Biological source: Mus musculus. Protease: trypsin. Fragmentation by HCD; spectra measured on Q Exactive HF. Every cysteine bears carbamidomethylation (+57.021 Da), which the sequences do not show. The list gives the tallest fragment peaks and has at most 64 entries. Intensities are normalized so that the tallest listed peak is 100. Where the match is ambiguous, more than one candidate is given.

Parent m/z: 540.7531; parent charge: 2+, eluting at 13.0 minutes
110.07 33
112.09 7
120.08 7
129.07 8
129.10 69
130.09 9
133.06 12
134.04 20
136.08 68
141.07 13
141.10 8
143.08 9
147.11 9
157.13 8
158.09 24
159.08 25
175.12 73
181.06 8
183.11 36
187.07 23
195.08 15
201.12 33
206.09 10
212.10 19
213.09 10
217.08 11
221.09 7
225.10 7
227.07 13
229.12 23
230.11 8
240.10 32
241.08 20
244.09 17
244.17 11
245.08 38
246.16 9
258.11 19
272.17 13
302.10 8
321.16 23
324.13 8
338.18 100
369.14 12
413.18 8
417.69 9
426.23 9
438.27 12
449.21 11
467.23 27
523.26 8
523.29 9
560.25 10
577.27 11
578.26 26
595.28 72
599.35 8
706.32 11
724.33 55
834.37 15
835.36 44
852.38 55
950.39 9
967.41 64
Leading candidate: LDQEQEYR
Posterior probability: 99%
Calculated monoisotopic mass: 1079.4884 Da; Error: +3.0 ppm; Bond coverage: 7 of 7; Taxon: Mus musculus; Observed mass: 1079.492 Da; Residues whose order the peaks leave open: none
Peak annotations: {"imm(R-NH3)": 112.09, "imm(Y)": 136.08, "y1-NH3": 158.09, "y1": 175.12, "a2": 201.12, "b2": 229.12, "QE-CO internal": 230.11, "QE-H2O internal": 240.10, "DQ internal": 244.09, "QE internal": 258.11, "y2-NH3": 321.16, "y2": 338.18, "y6-H2O++": 417.69, "y3-H2O": 449.21, "y3": 467.23, "y4-H2O": 577.27, "y4-NH3": 578.26, "y4": 595.28, "y5-H2O": 706.32, "y5": 724.33, "y6-H2O": 834.37, "y6-NH3": 835.36, "y6": 852.38, "y7-NH3": 950.39, "y7": 967.41}